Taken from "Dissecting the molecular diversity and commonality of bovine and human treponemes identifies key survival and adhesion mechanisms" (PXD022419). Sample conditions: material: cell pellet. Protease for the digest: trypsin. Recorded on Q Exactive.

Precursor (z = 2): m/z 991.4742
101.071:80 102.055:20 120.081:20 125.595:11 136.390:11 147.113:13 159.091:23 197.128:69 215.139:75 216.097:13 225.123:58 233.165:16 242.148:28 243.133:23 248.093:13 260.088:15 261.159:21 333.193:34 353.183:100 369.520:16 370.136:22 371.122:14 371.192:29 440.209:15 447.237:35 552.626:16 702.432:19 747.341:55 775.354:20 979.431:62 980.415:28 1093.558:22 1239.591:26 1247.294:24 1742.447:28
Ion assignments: 101.07 -> imm. Q, 102.06 -> a1, 120.08 -> imm. F, 147.11 -> y1, 159.09 -> imm. W, 215.14 -> a2, 216.10 -> int QS, 225.12 -> b2-H2O, 233.17 -> int LF-CO, 242.15 -> int LQ, 243.13 -> b2, 260.09 -> int SGD, 261.16 -> int LF, 333.19 -> y2, 353.18 -> b3-H2O, 371.19 -> b3, 440.21 -> b4-H2O, 447.24 -> y3, 747.34 -> y7, 979.43 -> y9, 1239.59 -> y11
Candidate sequences:
  ELQSGDLFITMGAGDNWK [0.90]
Modified residues: none
Chemical formula: C87H132N22O29S
Precursor mass error: +4.4 ppm
Cleavages seen: 8 of 17
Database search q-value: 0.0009
Protein match: UDP-N-acetylmuramate--L-alanine ligase (murC, A0AAE6M749)
Position in protein: 451-468
Neutral mass: 1980.934 Da
Order not fixed by the main ion series: E1-L2, S4-L7, F8-I9, T10-M11, G12-D15